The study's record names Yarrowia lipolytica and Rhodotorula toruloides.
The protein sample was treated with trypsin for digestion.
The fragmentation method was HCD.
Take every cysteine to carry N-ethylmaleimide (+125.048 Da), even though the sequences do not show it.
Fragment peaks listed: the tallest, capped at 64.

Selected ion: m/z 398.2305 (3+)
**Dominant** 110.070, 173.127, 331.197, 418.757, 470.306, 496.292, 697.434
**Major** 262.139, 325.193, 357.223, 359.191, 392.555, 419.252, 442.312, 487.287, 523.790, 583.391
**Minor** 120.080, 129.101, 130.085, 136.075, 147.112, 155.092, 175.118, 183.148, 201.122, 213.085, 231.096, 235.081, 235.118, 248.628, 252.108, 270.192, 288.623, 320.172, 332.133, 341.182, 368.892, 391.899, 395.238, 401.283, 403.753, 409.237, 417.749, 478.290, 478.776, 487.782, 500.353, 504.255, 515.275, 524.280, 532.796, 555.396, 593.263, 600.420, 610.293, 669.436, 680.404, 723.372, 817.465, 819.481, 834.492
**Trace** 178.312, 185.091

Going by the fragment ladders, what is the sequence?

Precursor m/z 398.2305 at 3+ works out to 1191.670 Da neutral mass.

y series, C-terminal end first, starting from the mass of water plus a proton (19.018):
y1 147.112: +128.094 = K
y2 262.139: +115.027 = D
y3 359.191: +97.052 = P
y5 610.293: +251.102 = a gap, perhaps H + N
y6 723.372: +113.079 = L/I
From: last y ion; to: whole peptide (MH+); difference: 469.30 = unidentified residues

b ions read from the N-terminal end; the starting point is a proton (1.007):
b2 270.192: +269.185 = a gap, perhaps L/I + R
b3 357.223: +87.031 = S
b4 470.306: +113.083 = L/I
b5 583.391: +113.085 = L/I
b6 697.434: +114.043 = N
b7 834.492: +137.058 = H
Last b ion to whole peptide (MH+, less water): 340.17 = unidentified residues

The steps fix [269.185 Da]SLLNHPDK, where a mass stands for residues that they leave open. Read L as L or I.

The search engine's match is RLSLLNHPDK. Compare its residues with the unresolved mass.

Gap 269.185 -> RL (269.185)
Total: 1191.672 Da calculated, 1191.670 Da from the precursor.

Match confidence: 0.99
Fragment matches: 147.112 -> y1; 262.139 -> y2; 359.191 -> y3; 248.628 -> y4^2; 610.293 -> y5; 723.372 -> y6; 270.192 -> b2; 357.223 -> b3; 470.306 -> b4; 583.391 -> b5; 697.434 -> b6; 834.492 -> b7; 417.749 -> b7^2; 523.790 -> b9^2; 129.101 -> y1-H2O; 130.085 -> y1-NH3; 341.182 -> y3-H2O; 593.263 -> y5-NH3; 680.404 -> b6-NH3; 817.465 -> b7-NH3; 409.237 -> b7-NH3^2; 515.275 -> b9-NH3^2; 442.312 -> a4; 555.396 -> a5; 669.436 -> a6; 392.555 -> p-NH3^3; 110.070 -> imm(H)